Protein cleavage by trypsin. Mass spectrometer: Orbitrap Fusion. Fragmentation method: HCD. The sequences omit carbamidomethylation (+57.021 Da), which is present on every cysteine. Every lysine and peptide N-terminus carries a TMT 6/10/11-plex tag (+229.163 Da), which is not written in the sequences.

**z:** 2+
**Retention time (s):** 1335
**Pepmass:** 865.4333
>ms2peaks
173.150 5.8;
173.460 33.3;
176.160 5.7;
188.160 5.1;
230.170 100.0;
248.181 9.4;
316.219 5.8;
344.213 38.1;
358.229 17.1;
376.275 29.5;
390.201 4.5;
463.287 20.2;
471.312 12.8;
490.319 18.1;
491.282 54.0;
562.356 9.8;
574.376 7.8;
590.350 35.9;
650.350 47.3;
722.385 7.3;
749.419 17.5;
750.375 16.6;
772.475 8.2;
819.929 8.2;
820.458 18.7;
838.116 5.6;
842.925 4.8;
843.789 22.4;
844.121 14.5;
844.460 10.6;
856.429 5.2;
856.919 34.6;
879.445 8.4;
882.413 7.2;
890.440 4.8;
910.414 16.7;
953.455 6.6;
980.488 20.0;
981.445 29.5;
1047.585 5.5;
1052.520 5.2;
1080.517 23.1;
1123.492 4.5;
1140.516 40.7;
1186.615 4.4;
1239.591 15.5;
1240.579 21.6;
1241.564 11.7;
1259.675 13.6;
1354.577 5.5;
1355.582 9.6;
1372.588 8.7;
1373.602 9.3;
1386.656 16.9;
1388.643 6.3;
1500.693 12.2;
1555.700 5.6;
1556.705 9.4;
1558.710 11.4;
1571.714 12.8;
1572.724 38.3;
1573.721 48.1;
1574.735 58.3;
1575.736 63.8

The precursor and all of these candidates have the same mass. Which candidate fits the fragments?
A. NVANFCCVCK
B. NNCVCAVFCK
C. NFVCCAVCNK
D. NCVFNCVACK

C, sequence NFVCCAVCNK. Matches (b and y ions) = 4 for A, 4 for B, 17 for C and 6 for D.

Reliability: near certain
Peak annotations: tag ion (230.170) | a1+ (316.219) | b1+ (344.213) | y1+ (376.275) | a2+ (463.287) | y2+ (490.319) | b2+ (491.282) | a3+ (562.356) | b3+ (590.350) | y3+ (650.350) | a4+ (722.385) | y4+ (749.419) | b4+ (750.375) | y5+ (820.458) | p-H2O++ (856.429) | p-NH3++ (856.919) | a5+ (882.413) | b5+ (910.414) | a6+ (953.455) | y6+ (980.488) | b6+ (981.445) | a7+ (1052.520) | b7+ (1080.517) | y7-NH3+ (1123.492) | y7+ (1140.516) | y8+ (1239.591) | b9+ (1354.577) | y9+ (1386.656)